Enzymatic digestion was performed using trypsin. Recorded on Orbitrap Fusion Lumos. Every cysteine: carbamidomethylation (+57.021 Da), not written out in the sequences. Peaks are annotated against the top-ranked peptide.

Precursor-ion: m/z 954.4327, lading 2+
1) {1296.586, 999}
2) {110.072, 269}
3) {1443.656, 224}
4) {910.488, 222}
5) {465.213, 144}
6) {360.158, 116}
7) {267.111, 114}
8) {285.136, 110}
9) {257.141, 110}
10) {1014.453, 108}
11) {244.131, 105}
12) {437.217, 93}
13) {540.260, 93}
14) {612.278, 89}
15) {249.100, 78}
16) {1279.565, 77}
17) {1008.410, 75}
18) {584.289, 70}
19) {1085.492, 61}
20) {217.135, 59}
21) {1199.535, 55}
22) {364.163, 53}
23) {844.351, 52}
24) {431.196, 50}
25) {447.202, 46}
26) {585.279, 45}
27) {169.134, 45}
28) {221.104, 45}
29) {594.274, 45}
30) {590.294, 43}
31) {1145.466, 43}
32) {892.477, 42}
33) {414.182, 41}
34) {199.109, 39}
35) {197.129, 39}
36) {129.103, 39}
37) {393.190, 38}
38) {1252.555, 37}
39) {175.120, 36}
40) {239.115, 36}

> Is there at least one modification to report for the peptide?
The answer is no.

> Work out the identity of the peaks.
175.120 y1 +R; 844.351 y6; 1014.453 y8 +GL; 1085.492 y9 +A; 1199.535 y10 +N; 1443.656 y12 +FP; 199.109 b2 +TP; 465.213 b4 +EH; 612.278 b5 +F; 447.202 b4-H2O; 594.274 b5-H2O; 437.217 a4; 584.289 a5; 239.115 internal-EH-CO; 249.100 internal-EH-H2O; 257.141 internal-HF-CO; 267.111 internal-EH; 285.136 internal-HF; 364.163 internal-PEH; 414.182 internal-EHF; 110.072 immonium H

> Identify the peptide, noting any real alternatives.
TPEHFPNAGLTMNYCR, probability 0.99

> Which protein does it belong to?
Plasminogen (PLG, A0A6J2DWR4), residues 414 to 429.

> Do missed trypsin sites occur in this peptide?
Count: 0.

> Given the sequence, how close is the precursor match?
The error is +2.8 ppm, given a calculated m/z of 954.4300.